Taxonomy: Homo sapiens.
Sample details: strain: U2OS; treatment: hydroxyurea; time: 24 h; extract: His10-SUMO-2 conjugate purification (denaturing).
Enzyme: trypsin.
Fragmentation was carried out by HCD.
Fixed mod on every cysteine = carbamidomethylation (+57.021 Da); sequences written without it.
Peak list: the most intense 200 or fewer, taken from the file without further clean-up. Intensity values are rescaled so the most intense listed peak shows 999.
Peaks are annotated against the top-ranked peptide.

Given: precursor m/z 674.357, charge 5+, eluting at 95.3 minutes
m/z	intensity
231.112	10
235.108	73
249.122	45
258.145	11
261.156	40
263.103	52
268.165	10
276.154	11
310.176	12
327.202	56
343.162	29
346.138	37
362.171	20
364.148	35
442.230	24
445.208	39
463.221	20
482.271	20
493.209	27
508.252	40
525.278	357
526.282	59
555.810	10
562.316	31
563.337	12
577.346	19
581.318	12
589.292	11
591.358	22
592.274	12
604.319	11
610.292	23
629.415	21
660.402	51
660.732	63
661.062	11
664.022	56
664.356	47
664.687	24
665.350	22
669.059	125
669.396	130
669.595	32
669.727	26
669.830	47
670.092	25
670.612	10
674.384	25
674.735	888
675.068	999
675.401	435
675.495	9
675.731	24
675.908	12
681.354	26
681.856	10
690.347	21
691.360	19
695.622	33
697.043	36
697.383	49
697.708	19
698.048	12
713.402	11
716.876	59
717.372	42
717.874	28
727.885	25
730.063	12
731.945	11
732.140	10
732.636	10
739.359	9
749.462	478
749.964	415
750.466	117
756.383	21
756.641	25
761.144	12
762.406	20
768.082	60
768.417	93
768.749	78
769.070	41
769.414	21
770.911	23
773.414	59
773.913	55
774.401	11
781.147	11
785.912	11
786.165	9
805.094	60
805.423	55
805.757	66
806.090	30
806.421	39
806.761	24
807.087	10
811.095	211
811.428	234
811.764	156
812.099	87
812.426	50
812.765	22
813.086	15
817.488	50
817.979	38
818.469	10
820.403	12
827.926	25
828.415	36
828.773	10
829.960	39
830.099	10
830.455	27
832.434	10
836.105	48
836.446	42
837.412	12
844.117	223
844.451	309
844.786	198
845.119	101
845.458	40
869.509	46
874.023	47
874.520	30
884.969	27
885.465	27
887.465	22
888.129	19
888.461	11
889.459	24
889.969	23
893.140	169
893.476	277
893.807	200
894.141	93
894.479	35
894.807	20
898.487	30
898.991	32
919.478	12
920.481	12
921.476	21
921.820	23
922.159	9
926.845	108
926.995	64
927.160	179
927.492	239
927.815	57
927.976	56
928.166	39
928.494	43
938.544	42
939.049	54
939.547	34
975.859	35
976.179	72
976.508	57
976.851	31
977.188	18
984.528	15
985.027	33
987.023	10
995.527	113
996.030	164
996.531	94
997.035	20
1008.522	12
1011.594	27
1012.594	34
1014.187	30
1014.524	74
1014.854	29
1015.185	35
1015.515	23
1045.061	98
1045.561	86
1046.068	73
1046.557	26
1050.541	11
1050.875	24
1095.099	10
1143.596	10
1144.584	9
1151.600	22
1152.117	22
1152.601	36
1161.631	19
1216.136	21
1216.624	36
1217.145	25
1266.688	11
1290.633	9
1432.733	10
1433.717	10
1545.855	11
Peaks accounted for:
261.156 → y3 +GGK
562.316 → y6 +STL
1161.631 → y11
581.318 → y11++
681.354 → y13++ +AE
1432.733 → y14 +A
716.876 → y14++
773.414 → y15++ +L
829.960 → y16++ +I
898.487 → y17++ +H
926.995 → y18++ +G
995.527 → y19++ +H
664.022 → y19+++
1045.061 → y20++ +V
697.043 → y20+++
730.063 → y21+++ +V
768.082 → y22+++ +N
1216.136 → y23++ +E
811.095 → y23+++
844.117 → y24+++ +V
893.140 → y25+++ +F
1014.187 → y28+++ +DFT
327.202 → b3 +NLV
442.230 → b4 +D
589.292 → b5 +F
690.347 → b6 +T
837.412 → b7 +F
1144.584 → y11-NH3
987.023 → y19-NH3++
310.176 → b3-NH3
343.162 → internal VEN
346.138 → internal DFT-H2O
362.171 → internal VDF
364.148 → internal DFT
463.221 → internal VDFT
664.356 → y19+++ iso1
664.687 → y19+++ iso2
681.856 → y13++ iso1
697.383 → y20+++ iso1
717.372 → y14++ iso1
717.874 → y14++ iso2
768.417 → y22+++ iso1
768.749 → y22+++ iso2
773.913 → y15++ iso1
811.428 → y23+++ iso1
811.764 → y23+++ iso2
812.099 → y23+++ iso3
830.455 → y16++ iso1
844.451 → y24+++ iso1
844.786 → y24+++ iso2
845.119 → y24+++ iso3
893.476 → y25+++ iso1
893.807 → y25+++ iso2
894.141 → y25+++ iso3
898.991 → y17++ iso1
927.492 → y18++ iso1
996.030 → y19++ iso1
996.531 → y19++ iso2
997.035 → y19++ iso3
1014.524 → y28+++ iso1
1014.854 → y28+++ iso2
1015.185 → y28+++ iso3
1045.561 → y20++ iso1
1046.068 → y20++ iso2
Candidate sequences:
1. NLVDFTFVENVVHGHILAAEQLSRDSTLGGK as its M+1 isotope | 0.90
PTMs: none | Molecular formula: C149H236N42O47 | Cleavages seen: 19 of 30 | Species: Homo sapiens | Measured neutral mass: 3366.749 Da (M+1 peak)